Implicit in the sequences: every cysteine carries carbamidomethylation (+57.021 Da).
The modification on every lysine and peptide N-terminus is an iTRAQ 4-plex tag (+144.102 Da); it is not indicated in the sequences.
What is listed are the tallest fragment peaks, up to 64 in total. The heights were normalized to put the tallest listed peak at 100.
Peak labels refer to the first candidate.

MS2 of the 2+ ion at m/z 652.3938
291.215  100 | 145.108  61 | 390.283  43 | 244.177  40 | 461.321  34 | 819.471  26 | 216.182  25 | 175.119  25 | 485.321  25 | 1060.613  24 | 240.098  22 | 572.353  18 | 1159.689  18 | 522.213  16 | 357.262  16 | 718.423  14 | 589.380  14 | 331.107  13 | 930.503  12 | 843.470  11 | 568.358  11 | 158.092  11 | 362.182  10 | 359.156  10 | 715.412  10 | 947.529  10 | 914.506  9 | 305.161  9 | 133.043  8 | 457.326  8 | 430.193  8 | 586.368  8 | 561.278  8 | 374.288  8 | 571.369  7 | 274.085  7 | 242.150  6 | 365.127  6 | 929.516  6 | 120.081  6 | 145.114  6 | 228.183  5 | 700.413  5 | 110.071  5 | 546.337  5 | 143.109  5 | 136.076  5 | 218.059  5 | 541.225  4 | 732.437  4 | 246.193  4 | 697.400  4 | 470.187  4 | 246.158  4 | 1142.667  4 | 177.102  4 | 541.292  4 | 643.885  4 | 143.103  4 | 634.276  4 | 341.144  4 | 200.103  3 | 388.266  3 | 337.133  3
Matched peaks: 291.215 [y1] | 145.108 [whole tag] | 390.283 [y2] | 244.177 [b1] | 461.321 [y3] | 819.471 [y6] | 216.182 [a1] | 485.321 [b3] | 1060.613 [y8] | 572.353 [y4-NH3] | 357.262 [b2] | 718.423 [y5] | 589.380 [y4] | 930.503 [y7-NH3] | 843.470 [b6] | 568.358 [b4-H2O] | 359.156 [internal QTE] | 715.412 [b5] | 947.529 [y7] | 914.506 [b7] | 457.326 [a3] | 430.193 [internal TEQA] | 586.368 [b4] | 571.369 [y4-H2O] | 242.150 [internal LQ] | 929.516 [y7-H2O] | 700.413 [y5-H2O] | 697.400 [b5-H2O] | 643.885 [precursor-NH3(2+)] | 341.144 [internal QTE-H2O] | 200.103 [internal QA]
Peptide call: VLQTEQAVK
Estimated probability: 99%
Close rivals: none in contention
Mods: only the fixed ones | Theoretical neutral mass: 1302.7751 Da | Share of listed intensity explained: 70% | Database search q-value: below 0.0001 | Protein: Mth938 domain-containing protein (Aamdc, Q8R0P4) | Location: 94-102 | Organism: Mus musculus | Neutral mass: 1302.773 Da

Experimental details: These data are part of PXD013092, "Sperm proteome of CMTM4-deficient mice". The origin of the sample is Mus musculus. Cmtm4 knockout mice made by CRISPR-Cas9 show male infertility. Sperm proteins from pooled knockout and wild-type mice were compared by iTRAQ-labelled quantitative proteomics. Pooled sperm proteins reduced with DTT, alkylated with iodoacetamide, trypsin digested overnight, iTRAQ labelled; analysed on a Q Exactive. Conditions of this sample: material: sperm; itraq mix: Cmtm4 knockout and wild type. The enzyme used for digestion was trypsin. Spectra from Q Exactive.